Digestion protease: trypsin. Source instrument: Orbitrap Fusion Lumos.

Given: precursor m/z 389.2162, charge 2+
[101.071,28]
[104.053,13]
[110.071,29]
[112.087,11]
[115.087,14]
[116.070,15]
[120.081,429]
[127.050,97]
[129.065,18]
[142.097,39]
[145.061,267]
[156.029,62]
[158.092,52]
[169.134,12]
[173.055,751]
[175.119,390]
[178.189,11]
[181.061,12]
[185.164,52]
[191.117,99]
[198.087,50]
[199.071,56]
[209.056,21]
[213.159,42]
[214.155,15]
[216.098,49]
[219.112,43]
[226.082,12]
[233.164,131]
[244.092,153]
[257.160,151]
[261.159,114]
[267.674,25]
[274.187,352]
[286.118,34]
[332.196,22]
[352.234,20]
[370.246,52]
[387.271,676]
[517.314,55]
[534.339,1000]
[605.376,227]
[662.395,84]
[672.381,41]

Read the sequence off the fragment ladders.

The neutral mass of the precursor (m/z 389.2162, 2+) is 776.418 Da.

y-ion ladder, read starting at the C-terminus, from H2O plus a proton (19.018):
y1 175.119: +156.101 = R
y2 274.187: +99.068 = V
y3 387.271: +113.084 = L/I
y4 534.339: +147.068 = F
y5 605.376: +71.037 = A
y6 662.395: +57.019 = G
MH+ exceeds the last y ion by 115.03, corresponding to D

b ladder, starting at 1.007 for a proton, read from the N-terminus:
b2 173.055: +172.048 = a gap (could be D + G, in either order)
b3 244.092: +71.037 = A

With a calculated mass of 776.418 Da, DGAFLVR is the matched peptide. Caveat: nothing in these steps tells L from I.

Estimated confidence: confident
Fragment matches:
534.339	y4
173.055	b2
387.271	y3
120.081	F immonium
175.119	y1
274.187	y2
145.061	a2
605.376	y5
244.092	b3
257.160	y2-17
233.164	FL-28 internal
261.159	FL internal
191.117	AF-28 internal
662.395	y6
517.314	y4-17
185.164	LV-28 internal
370.246	y3-17
158.092	y1-17
216.098	a3
219.112	AF internal
213.159	LV internal
101.071	GA-28 internal
267.674	y4^2+
332.196	AFL internal
129.065	GA internal
226.082	b3-18
112.087	R-17 immonium